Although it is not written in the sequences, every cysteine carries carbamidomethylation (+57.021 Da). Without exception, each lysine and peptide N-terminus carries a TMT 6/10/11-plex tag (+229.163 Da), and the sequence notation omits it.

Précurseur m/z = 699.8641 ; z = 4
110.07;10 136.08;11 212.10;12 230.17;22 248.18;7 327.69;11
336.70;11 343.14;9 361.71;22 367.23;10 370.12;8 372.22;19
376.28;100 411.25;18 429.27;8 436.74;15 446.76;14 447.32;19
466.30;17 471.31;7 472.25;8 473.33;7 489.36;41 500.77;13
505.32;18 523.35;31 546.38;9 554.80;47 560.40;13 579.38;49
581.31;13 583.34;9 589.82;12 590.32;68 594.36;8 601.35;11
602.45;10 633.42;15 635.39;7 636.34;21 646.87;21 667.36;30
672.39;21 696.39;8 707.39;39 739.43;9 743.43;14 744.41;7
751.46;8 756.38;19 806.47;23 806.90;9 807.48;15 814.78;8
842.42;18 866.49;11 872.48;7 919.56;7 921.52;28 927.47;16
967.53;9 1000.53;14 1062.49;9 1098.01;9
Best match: AAAASAAEAGIATPGTEDSDDALLK with a sodium ion in place of a proton (+21.982 Da); the site is not settled
Confidence: 90%
Protein's organism: Rattus norvegicus
Fragment matches: intact tag = 230.17, y1 = 376.28, y2 = 489.36, b5-18 = 583.34, b5 = 601.35, y3 = 602.45, b6 = 672.39, b7 = 743.43, y12^2 = 756.38, y13^2 = 806.90, y14^2 = 842.42, b8 = 872.48, y16^2 = 927.47, b10 = 1000.53

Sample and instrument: Taxonomy: Rattus norvegicus. Sample details: material: adenohypophysis; multiplexed conditions: negative control and GnRH (gonadorelin) treated. Protease: trypsin. Tandem mass spectra were obtained on Q Exactive HF by means of HCD fragmentation.